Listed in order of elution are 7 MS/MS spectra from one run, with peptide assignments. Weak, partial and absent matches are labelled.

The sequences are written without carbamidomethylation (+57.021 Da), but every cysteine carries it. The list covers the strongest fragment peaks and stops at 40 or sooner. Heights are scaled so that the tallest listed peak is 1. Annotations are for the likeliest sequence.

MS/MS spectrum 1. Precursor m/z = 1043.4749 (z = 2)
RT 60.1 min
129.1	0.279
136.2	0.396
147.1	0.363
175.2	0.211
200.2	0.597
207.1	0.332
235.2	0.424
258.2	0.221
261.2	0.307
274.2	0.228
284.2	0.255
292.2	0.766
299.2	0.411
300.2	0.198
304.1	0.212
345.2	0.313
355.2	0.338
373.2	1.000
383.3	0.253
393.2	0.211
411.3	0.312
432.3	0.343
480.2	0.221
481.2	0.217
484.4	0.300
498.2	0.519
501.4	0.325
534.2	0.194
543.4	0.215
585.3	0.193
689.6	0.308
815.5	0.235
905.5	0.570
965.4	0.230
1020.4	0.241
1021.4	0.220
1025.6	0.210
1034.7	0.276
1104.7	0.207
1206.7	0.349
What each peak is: y1 +K (147.1); y3 +PE (373.2); y4 +Q (501.4); y8 (905.5); y9 +D (1020.4); y11 +SV (1206.7); b2 +YA (235.2); b3 +G (292.2); y1-18 (129.1); y2-18 (258.2); y16-18(2+) (815.5); b3-18 (274.2); a2 (207.1); a5 (498.2); prec-18(2+) (1034.7)
Proposed peptide: YAGFSASPVSVDSEGMQPEK
Estimated probability: 0.90
Precursor neutral mass: 2084.935 Da

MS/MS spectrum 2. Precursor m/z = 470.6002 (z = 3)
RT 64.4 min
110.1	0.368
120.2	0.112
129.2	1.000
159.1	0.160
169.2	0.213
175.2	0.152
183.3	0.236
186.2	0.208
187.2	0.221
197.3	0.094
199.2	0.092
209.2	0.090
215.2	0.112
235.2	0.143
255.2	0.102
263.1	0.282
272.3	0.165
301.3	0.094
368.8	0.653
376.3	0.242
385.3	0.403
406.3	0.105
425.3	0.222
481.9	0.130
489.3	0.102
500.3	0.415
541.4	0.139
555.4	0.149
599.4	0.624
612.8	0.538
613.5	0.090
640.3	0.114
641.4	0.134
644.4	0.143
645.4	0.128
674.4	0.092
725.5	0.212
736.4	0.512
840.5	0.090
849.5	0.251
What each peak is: y1 +R (175.2); y2 +P (272.3); y3 +I (385.3); y4 +D (500.3); y5 +V (599.4); y6 +H (736.4); y6(2+) (368.8); y7 +I (849.5); y7(2+) (425.3); y8(2+) +I (481.9); y9(2+) +F (555.4); y10(2+) +D (612.8); b2 +GK (186.2); b3 +D (301.3); b6 +FII (674.4); b7(2+) +H (406.3); y2-17 (255.2); b2-17 (169.2); imm. H (110.1); imm. F (120.2)
Proposed peptide: GKDFIIHVDIPR
Estimated probability: 0.99
Precursor neutral mass: 1408.779 Da

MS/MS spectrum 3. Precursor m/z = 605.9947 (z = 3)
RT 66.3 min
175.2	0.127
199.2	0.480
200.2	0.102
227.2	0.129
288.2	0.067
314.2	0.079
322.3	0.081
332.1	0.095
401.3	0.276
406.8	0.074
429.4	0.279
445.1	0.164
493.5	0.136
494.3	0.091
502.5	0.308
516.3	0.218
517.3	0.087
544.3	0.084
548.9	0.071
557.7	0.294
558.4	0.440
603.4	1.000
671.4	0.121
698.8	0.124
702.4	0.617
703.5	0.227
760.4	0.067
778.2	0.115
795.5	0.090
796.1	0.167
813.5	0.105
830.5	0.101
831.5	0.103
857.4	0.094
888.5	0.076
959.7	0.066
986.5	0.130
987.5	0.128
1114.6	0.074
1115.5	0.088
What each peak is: y1 +R (175.2); y2 +L (288.2); y3 +I (401.3); y4 +D (516.3); y5 +S (603.4); y6 +V (702.4); y7 +Q (830.5); y8 +E (959.7); y12(2+) (698.8); y14(2+) +GH (795.5); b2 +LI (227.2); b6 (671.4); b8 +AD (857.4); b8(2+) (429.4); b9 +E (986.5); b10 +Q (1114.6); b10(2+) (557.7); y7-17 (813.5); y7-18(2+) (406.8); b10-18(2+) (548.9); a2 (199.2); y4 M+1 (517.3); y6 M+1 (703.5)
Proposed peptide: LIGHHIADEQVSDILR
Estimated probability: 0.99
Precursor neutral mass: 1814.962 Da

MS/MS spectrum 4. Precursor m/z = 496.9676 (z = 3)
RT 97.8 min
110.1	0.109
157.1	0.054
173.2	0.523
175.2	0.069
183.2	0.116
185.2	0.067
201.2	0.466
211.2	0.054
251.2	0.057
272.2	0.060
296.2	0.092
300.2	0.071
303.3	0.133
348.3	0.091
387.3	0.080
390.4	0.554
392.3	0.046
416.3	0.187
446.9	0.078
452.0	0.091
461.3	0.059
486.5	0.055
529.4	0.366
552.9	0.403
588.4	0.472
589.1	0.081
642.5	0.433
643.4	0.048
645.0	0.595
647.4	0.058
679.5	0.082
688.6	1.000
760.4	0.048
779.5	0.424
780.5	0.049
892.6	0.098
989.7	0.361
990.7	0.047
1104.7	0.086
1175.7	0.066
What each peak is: y1 +R (175.2); y3 +GA (303.3); y4 +L (416.3); y5 +I (529.4); y6 +L (642.5); y7 +H (779.5); y7(2+) (390.4); y8 +L (892.6); y8(2+) (446.9); y9 +P (989.7); y10 +D (1104.7); y10(2+) (552.9); y11 +A (1175.7); y11(2+) (588.4); y12(2+) +L (645.0); y13(2+) +S (688.6); b2 +IS (201.2); y1-18 (157.1); y9-18(2+) (486.5); y13-18(2+) (679.5); b2-18 (183.2); b3-18 (296.2); a2 (173.2); imm. H (110.1); y6 M+1 (643.4); y7 M+1 (780.5); y9 M+1 (990.7)
Proposed peptide: ISLADPLHLILGAR
Estimated probability: 0.95
Alternative assignments: VTLADPLHLILGAR - 0.05
Precursor neutral mass: 1487.881 Da

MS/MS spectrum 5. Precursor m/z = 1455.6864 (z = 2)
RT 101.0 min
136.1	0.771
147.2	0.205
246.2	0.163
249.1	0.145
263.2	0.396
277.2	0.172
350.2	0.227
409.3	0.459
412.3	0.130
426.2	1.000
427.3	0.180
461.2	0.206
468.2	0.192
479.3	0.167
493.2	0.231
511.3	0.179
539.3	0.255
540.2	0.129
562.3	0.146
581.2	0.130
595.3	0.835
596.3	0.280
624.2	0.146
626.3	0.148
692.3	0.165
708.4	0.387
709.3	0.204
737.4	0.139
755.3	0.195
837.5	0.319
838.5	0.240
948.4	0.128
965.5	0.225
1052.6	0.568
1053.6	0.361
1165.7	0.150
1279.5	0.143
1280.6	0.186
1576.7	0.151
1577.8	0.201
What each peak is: y1 +K (147.2); y2 +V (246.2); y3 +Y (409.3); y5 +GE (595.3); y6 +L (708.4); y7 +E (837.5); y8 +Q (965.5); y9 +S (1052.6); y10 +L (1165.7); y11 +N (1279.5); y14 +PSL (1576.7); b2 +FD (263.2); b3 +Y (426.2); b4 +L (539.3); b5 +S (626.3); b6 +E (755.3); y8-17 (948.4); b6-18 (737.4); a4 (511.3); imm. Y (136.1); b3 M+1 (427.3); y5 M+1 (596.3); y6 M+1 (709.3); y9 M+1 (1053.6)
Proposed peptide: FDYLSESGSNFSPSLNLSQELGEYVK
Estimated probability: 0.99
Precursor neutral mass: 2909.358 Da

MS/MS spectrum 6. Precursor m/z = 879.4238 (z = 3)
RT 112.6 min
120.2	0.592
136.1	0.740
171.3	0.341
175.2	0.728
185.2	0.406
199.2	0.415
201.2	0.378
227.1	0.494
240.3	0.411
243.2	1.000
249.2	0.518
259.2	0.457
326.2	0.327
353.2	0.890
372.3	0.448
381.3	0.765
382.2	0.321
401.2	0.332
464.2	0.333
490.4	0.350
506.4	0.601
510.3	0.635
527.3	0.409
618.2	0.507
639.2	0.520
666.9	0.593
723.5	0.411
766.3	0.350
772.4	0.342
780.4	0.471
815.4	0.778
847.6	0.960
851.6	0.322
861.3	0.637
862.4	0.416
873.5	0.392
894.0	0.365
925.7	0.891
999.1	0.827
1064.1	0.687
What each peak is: y1 +R (175.2); y15(2+) (766.3); b14(2+) (666.9); b15(2+) +I (723.5); a2 (259.2); prec-18(3+) (873.5)
Proposed peptide: (+42.01)-MIGSSCIGASVIGGICNNSGGSLVQR
Estimated probability: 0.60
Precursor neutral mass: 2635.250 Da

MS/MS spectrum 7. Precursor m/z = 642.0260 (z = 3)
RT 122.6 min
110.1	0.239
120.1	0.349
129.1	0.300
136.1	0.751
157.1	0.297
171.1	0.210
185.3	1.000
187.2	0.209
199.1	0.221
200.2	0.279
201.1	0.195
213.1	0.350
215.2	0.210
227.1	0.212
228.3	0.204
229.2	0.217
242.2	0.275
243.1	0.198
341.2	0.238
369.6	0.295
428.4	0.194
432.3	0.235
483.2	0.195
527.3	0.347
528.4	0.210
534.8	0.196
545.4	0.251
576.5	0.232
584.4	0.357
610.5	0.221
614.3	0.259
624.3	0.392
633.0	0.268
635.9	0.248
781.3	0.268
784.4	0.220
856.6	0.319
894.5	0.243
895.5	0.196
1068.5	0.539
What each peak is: y7 (784.4); y11 (1068.5); y11(2+) (534.8); b2 +LV (213.1); b13(2+) (614.3); y1-18 (129.1); a2 (185.3); a3 (242.2); y5 or y12(2+) (584.4); b8 or y17(2+) (856.6); imm. H (110.1); imm. F (120.1)
Proposed peptide: LVGFNLLVGGGLSIEHGNK
Estimated probability: 0.90
Precursor neutral mass: 1923.056 Da

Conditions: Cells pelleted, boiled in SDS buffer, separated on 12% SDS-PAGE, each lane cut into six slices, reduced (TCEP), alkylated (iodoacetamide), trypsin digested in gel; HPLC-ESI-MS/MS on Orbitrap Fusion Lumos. The sample: organism: Salmonella enterica serovar Typhimurium; material: cells; medium: M9CA medium with glucose. The proteins underwent trypsin digestion. Instrument: Orbitrap Fusion Lumos. MS2 resolution: low (0.5 m/z tolerance).